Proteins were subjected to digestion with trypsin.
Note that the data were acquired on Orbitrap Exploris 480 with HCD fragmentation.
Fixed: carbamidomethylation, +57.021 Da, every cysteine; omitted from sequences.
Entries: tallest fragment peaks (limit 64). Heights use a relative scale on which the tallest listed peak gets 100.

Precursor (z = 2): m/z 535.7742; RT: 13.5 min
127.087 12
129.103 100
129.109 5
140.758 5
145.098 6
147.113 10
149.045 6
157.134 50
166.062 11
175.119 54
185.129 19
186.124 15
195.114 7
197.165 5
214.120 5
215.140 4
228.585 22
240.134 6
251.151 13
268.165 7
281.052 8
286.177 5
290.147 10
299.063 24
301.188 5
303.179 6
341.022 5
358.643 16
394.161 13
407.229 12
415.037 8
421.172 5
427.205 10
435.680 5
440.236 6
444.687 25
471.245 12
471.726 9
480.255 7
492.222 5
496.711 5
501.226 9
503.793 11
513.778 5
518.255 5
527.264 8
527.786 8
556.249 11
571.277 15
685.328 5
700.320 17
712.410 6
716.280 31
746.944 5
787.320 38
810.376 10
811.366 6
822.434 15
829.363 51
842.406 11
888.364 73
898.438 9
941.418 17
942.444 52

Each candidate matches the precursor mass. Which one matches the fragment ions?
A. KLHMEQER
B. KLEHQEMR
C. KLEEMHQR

C, KLEEMHQR.

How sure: 99%
Fragment matches: y1 at 175.12, y2 at 303.18, y3 at 440.24, y7²⁺ at 471.73, precursor-NH3²⁺ at 527.26, y4 at 571.28, y5 at 700.32, y6 at 829.36, y7 at 942.44
Another precursor seems to contribute: ALTACEHDR [z=2] - b2 at 185.13, b3 at 286.18, y2 at 290.15, y3 at 427.21, y4 at 556.25, y5 at 716.28, y6 at 787.32, y7 at 888.36